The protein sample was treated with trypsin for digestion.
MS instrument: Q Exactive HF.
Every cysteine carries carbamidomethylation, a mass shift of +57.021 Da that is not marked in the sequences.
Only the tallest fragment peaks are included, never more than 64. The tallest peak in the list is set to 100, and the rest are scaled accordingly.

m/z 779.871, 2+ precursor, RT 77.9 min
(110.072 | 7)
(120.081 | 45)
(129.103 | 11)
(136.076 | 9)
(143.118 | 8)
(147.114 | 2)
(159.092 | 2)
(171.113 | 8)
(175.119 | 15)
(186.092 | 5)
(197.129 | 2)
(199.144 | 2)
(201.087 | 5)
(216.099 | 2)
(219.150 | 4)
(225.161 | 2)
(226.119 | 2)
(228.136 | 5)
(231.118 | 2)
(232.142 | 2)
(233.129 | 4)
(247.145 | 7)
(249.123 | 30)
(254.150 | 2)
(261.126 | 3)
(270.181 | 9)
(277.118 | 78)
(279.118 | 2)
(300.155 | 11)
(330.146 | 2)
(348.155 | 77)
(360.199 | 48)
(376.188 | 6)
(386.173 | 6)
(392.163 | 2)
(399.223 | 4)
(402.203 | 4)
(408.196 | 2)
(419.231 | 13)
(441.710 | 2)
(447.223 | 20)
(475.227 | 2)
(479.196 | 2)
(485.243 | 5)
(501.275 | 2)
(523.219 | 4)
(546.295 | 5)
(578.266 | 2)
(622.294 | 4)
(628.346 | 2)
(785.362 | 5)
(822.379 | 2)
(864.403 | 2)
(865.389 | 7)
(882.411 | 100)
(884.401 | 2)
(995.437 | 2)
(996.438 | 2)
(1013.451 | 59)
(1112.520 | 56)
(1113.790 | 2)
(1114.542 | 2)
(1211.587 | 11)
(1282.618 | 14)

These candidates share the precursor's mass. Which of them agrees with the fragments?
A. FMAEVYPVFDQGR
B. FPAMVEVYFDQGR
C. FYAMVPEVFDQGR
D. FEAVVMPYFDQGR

Pick D, FEAVVMPYFDQGR.

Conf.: confident, 99%
Peak annotations:
mz,ion
120.081,imm(F)
136.076,imm(Y)
143.118,int AV-28
171.113,int AV
175.119,y1
199.144,int VV
201.087,int EA
231.118,int VM
232.142,y2
233.129,int PY-28
249.123,a2
261.126,int PY
270.181,int AVV
277.118,b2
300.155,int EAV
330.146,b3-18
348.155,b3
360.199,y3
392.163,int MPY
399.223,int EAVV
419.231,a4
441.710,y7^2+
447.223,b4
475.227,y4
523.219,int PYFD
546.295,b5
622.294,y5
785.362,y6
864.403,y7-18
865.389,y7-17
882.411,y7
995.437,y8-18
996.438,y8-18 isotope
1013.451,y8
1112.520,y9
1211.587,y10
1282.618,y11